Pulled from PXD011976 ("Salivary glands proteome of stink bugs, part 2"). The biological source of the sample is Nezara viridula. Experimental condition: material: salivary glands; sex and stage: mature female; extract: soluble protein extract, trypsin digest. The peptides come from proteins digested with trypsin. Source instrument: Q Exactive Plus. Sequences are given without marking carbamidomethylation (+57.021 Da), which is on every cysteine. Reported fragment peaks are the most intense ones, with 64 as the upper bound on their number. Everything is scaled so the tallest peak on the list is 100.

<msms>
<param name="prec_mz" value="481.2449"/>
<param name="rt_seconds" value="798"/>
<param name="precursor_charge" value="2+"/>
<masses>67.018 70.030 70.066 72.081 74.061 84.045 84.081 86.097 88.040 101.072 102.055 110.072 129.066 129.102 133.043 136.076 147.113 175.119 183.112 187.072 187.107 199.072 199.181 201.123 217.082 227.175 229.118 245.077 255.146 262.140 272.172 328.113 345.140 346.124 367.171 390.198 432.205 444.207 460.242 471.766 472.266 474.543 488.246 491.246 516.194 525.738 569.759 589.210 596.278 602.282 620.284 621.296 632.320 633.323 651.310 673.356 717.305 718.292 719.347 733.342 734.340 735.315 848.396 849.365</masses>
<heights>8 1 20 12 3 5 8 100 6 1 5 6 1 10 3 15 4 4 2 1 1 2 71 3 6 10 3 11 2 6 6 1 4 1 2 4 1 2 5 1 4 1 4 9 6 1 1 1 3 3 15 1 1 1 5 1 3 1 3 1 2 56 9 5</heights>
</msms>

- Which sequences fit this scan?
  LIDETQDK
Reliability: 99%

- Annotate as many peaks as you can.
  74.061 [immonium T]; 84.045 [immonium E-H2O]; 84.081 [immonium K-NH3]; 86.097 [immonium L/I]; 88.040 [immonium D]; 101.072 [immonium Q]; 102.055 [immonium E]; 129.102 [y1-H2O]; 147.113 [y1]; 199.181 [a2]; 201.123 [int(ID-CO)]; 217.082 [int(DE-CO)]; 227.175 [b2]; 229.118 [int(ID)]; 245.077 [int(DE)]; 262.140 [y2]; 328.113 [int(DET-H2O)]; 345.140 [int(TQD)]; 346.124 [int(DET)]; 390.198 [y3]; 491.246 [y4]; 602.282 [y5-H2O]; 620.284 [y5]; 717.305 [y6-H2O]; 718.292 [y6-NH3]; 735.315 [y6]; 848.396 [y7]

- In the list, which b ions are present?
  b2.

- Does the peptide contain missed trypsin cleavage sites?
  Zero.

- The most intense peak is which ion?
  m/z 86.097 is due to immonium L/I, that is, the immonium ion of leucine or isoleucine.

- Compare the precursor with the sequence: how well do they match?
  The mass error is -1.2 ppm, as the calculated m/z is 481.2455.